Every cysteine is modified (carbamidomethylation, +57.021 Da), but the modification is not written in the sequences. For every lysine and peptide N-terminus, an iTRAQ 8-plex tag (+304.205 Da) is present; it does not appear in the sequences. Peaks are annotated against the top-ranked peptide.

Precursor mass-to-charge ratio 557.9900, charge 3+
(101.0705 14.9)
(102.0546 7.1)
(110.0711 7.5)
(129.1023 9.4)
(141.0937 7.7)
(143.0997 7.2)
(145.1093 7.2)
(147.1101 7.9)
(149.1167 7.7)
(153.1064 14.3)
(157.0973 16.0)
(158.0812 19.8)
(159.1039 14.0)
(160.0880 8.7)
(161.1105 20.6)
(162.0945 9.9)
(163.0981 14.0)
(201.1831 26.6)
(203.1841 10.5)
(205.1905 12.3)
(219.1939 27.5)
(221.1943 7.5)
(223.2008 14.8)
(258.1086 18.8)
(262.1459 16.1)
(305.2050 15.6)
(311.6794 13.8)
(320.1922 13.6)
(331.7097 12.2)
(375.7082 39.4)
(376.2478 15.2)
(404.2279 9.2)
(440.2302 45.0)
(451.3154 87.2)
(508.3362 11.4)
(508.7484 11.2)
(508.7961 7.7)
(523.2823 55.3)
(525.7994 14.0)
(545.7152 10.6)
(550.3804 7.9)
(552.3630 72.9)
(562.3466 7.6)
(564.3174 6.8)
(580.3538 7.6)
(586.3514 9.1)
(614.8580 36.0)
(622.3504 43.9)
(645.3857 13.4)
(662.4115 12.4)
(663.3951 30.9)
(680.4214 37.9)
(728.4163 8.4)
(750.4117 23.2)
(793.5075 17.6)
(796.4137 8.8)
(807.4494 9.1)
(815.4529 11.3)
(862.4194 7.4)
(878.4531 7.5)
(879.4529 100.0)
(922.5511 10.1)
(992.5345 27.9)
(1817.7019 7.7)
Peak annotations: 451.3154 [y1+ +K], 552.3630 [y2+ +T], 680.4214 [y3+ +Q], 793.5075 [y4+ +L], 922.5511 [y5+ +E], 376.2478 [b1+ +A], 523.2823 [b2+ +M[Oxidation]], 622.3504 [b3+ +V], 750.4117 [b4+ +Q], 879.4529 [b5+ +E], 992.5345 [b6+ +L], 662.4115 [y3-H2O+], 663.3951 [y3-NH3+], 331.7097 [y3-H2O++], 815.4529 [b5-CH4SO+], 862.4194 [b5-NH3+], 258.1086 [internal-QE], 101.0705 [imm Q], 102.0546 [imm E]
Proposed peptide: AM[Oxidation]VQELQTK
Assignment confidence: 0.99
Elemental formula: C58[13C]14H126N18[15N]2O22S
Monoisotopic mass: 1670.9487 Da
Error: -0.3 ppm
Bonds covered: 8 of 8
Stretches of unproven order: none

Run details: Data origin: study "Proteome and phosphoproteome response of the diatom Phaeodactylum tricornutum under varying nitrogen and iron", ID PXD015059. Sample from Phaeodactylum tricornutum. Recorded for this sample: material: cells; fraction: fraction 2. Instrument used: LTQ Orbitrap Velos.